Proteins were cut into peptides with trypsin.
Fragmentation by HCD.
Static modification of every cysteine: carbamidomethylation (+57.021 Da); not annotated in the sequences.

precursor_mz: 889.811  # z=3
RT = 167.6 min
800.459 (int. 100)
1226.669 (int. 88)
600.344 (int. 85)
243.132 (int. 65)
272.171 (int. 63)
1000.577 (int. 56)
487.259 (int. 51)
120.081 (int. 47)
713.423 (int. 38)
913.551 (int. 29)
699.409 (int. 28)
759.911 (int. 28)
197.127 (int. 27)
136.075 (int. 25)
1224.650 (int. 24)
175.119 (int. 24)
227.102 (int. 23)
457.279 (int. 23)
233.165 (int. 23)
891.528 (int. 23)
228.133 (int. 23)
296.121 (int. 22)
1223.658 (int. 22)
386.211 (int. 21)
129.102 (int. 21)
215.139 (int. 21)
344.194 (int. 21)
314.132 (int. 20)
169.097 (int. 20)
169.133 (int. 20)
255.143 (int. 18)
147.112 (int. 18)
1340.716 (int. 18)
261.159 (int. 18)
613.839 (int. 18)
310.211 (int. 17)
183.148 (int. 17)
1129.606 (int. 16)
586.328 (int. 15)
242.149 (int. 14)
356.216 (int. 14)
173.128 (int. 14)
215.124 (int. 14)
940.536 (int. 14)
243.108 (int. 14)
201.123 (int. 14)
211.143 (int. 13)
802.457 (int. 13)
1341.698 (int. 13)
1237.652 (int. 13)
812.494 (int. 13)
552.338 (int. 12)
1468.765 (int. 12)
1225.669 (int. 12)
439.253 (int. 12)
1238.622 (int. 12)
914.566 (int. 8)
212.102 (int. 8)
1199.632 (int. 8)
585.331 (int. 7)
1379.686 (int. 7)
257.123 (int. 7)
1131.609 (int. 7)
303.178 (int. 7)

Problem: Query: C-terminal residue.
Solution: Arginine, R.

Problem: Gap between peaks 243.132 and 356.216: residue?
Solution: They sit 113.084 apart, and that matches leucine or isoleucine (L/I) (residue mass 113.084).

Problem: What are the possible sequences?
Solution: LQ(deam)LPVFLQQMQNPESLSILTNPR (prob. 99%)

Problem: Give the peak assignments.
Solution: Imm-F (120.081) | internal PV-CO (169.133) | internal SL-CO (173.128) | y1 (175.119) | internal LP-CO (183.148) | internal PV (197.127) | internal SL (201.123) | internal LP (211.143) | internal NP (212.102) | a2 (215.139) | internal PE (227.102) | internal FL-CO (233.165) | internal LQ (242.149) | internal QN (243.108) | b2 (243.132) | y2-NH3 (255.143) | internal QQ (257.123) | internal FL (261.159) | y2 (272.171) | internal PES-H2O (296.121) | internal LPV (310.211) | internal PES (314.132) | internal PVF (344.194) | b3 (356.216) | y3 (386.211) | internal Q(deam)LPV (439.253) | y8^2 (457.279) | y4 (487.259) | b5 (552.338) | y5 (600.344) | y11^2 (613.839) | b6 (699.409) | y6 (713.423) | y7 (800.459) | b7 (812.494) | y8 (913.551) | b8 (940.536) | y9 (1000.577) | y10 (1129.606) | b10 (1199.632) | y11 (1226.669) | y12 (1340.716) | y13 (1468.765)

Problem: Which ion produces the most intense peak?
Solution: m/z 800.459 is assigned as y7, that is, the last 7 residues (SILTNPR), charge 1+.

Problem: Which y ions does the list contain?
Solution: y1, y2, y3, y4, y5, y6, y7, y8, y9, y10, y11, y12 and y13.